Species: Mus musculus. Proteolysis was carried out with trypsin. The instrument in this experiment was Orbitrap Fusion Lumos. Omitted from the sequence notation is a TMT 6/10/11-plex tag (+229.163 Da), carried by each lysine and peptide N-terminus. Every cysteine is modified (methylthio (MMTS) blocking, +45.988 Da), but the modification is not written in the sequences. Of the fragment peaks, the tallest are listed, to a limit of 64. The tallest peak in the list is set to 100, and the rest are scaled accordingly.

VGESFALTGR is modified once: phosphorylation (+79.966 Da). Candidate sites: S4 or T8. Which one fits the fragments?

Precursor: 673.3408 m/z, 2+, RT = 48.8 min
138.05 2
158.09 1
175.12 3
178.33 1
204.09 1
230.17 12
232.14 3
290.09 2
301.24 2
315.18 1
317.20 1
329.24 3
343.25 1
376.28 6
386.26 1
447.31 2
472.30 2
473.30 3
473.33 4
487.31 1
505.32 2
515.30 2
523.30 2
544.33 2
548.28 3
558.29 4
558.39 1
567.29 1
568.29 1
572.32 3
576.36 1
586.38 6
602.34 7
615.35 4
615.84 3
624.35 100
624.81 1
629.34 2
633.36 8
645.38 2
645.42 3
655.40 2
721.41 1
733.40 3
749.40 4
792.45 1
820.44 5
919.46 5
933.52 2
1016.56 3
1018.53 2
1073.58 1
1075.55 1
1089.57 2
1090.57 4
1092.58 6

The site is T8: VGESFALT[Phospho]GR. T8 accounts for b4 at 602.34, b5 at 749.40 and b6 at 820.44, which S4 cannot do.

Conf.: 99%
Peak annotations: 175.12 y1, 232.14 y2, 329.24 b1, 386.26 b2, 515.30 b3, 602.34 b4, 749.40 b5, 820.44 b6, 933.52 b7, 158.09 y1-NH3, 315.18 y3-H3PO4, 733.40 y7-H3PO4, 919.46 y9-H3PO4, 1016.56 b8-H3PO4, 1073.58 b9-H3PO4, 301.24 a1, 487.31 a3, 721.41 a5, 792.45 a6, 624.35 parent-H3PO4^2+, 230.17 cleaved tag